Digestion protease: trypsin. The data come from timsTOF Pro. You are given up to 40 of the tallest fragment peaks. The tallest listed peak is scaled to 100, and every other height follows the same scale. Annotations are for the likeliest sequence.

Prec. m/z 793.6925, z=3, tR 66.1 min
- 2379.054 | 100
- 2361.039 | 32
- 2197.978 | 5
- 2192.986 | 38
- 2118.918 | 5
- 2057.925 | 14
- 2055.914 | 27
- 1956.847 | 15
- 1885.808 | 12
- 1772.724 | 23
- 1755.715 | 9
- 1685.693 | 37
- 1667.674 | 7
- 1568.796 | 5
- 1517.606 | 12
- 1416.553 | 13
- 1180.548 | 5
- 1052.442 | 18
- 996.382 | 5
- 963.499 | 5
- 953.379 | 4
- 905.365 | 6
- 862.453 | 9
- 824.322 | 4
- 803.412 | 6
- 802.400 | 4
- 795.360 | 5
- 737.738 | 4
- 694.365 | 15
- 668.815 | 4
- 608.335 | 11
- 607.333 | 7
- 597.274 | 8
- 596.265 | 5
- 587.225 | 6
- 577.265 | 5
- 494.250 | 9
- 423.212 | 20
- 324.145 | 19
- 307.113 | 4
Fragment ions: {"324.145": "b2", "423.212": "b3", "494.250": "b4", "596.265": "y5", "607.333": "b5", "694.365": "b6", "862.453": "b8", "905.365": "y8", "963.499": "b9", "1052.442": "y9", "1180.548": "b11", "1416.553": "y12", "1517.606": "y13", "1667.674": "y15-H2O", "1685.693": "y15", "1755.715": "y16-NH3", "1772.724": "y16", "1885.808": "y17", "1956.847": "y18", "2055.914": "y19", "2118.918": "b19", "2192.986": "y20", "2379.054": "prec"}
Candidates, best first:
1. WHVAISPATC(cam)GFFGDHGYDNK	secure
Precursor error: +0.8 ppm | Explained intensity: 77% | Bond coverage: 13 of 20 | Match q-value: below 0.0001 | Protein: Ectonucleotide pyrophosphatase/phosphodiesterase family member 2 isoform X1 (enpp2l, A0A6P6LXC1) | Observed mass: 2378.056 Da | Residues the ladder does not order: P7-A8, C10-G11, G14-H16, G17-D19, N20-K21